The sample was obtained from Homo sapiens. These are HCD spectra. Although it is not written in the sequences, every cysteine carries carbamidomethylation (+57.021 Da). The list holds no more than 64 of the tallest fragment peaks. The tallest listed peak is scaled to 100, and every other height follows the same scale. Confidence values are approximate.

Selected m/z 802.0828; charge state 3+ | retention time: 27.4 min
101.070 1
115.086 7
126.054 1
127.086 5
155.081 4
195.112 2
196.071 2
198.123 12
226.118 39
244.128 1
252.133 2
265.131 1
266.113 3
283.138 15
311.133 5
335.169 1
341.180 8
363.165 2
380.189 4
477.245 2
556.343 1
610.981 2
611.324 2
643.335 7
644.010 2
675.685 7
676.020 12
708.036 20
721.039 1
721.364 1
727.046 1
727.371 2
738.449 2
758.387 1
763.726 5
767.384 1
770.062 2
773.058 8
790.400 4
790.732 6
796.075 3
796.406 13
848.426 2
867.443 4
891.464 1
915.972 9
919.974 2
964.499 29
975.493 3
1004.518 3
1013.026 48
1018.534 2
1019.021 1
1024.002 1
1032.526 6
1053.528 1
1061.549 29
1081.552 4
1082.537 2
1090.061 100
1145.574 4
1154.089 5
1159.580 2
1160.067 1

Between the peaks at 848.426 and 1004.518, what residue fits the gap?
A gap of 156.092 fits arginine (R), residue mass 156.101.

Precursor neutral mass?
Using (m/z − 1.00728) × 3, the mass is 2403.227 Da.

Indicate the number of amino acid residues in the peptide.
The peptide has 23 residues.

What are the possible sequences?
PQGPPPPPQGGRPHRPPQGQPPQ
Est. probability: 99%
Also possible: none

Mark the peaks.
101.070 → imm. Q
127.086 → internal GP-CO
155.081 → internal GP
195.112 → internal PP
198.123 → a2+
226.118 → b2+
244.128 → y2+
252.133 → internal GPP
265.131 → b3-H2O+
266.113 → b3-NH3+
283.138 → b3+
341.180 → y3+
363.165 → b4-NH3+
380.189 → b4+
477.245 → b5+
708.036 → y20+++
727.046 → y21+++
796.075 → precursor-H2O+++
796.406 → precursor-NH3+++
848.426 → y8+
867.443 → y16++
915.972 → y17++
964.499 → y18++
1004.518 → y9+
1013.026 → y19++
1032.526 → b20++
1061.549 → y20++
1081.552 → y21-NH3++
1090.061 → y21++
1145.574 → y22-NH3++
1154.089 → y22++